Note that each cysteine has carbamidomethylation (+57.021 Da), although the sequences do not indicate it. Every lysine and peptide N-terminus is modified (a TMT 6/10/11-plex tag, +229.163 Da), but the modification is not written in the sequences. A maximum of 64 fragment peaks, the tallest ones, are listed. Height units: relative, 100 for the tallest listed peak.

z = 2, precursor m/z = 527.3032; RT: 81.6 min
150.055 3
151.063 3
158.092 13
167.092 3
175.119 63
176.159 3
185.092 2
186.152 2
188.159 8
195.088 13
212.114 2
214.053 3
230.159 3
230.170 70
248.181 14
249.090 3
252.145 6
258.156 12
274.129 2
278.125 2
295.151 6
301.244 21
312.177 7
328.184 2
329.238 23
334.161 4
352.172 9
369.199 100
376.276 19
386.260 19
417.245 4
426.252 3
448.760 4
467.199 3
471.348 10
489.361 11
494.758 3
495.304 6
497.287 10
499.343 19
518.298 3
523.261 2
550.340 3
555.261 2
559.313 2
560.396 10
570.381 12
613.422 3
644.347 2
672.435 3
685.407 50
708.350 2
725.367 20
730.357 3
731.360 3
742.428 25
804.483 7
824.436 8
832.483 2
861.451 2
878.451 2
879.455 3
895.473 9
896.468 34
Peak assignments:
175.119,y1 +R
312.177,y2 +H
369.199,y3 +G
555.261,y5 +AD
725.367,y7 +GI
329.238,b1 +V
386.260,b2 +G
499.343,b3 +I
570.381,b4 +A
685.407,b5 +D
742.428,b6 +G
158.092,y1-17
295.151,y2-17
352.172,y3-17
467.199,y4-17
301.244,a1
471.348,a3
518.298,precursor-18^2
167.092,int(GH-28)
195.088,int(GH)
230.170,tag ion
Suggested sequence: VGIADGHR [high]
Chemical formula: C42[13C]4H77N14[15N]O13; Calculated mass: 1052.5930 Da; Mass error: -1.1 ppm; Bonds covered: 7 of 7; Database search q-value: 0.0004; Protein: ATP-dependent 6-phosphofructokinase, platelet type (PFKP, Q01813); Precursor neutral mass: 1052.592 Da

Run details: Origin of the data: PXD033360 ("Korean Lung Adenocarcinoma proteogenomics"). The biological material was derived from Homo sapiens. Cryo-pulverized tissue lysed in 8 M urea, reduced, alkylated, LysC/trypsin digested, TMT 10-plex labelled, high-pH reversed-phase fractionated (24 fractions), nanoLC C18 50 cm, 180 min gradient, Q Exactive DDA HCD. Conditions of this sample: material: lung tissue; clinical group: never-smoker lung adenocarcinoma without EGFR or ALK alteration; extract: tryptic peptides, high-pH reversed-phase fraction, global proteome; fraction: 13. Proteins were digested with trypsin. Instrument used: Q Exactive. Fragmentation used: HCD.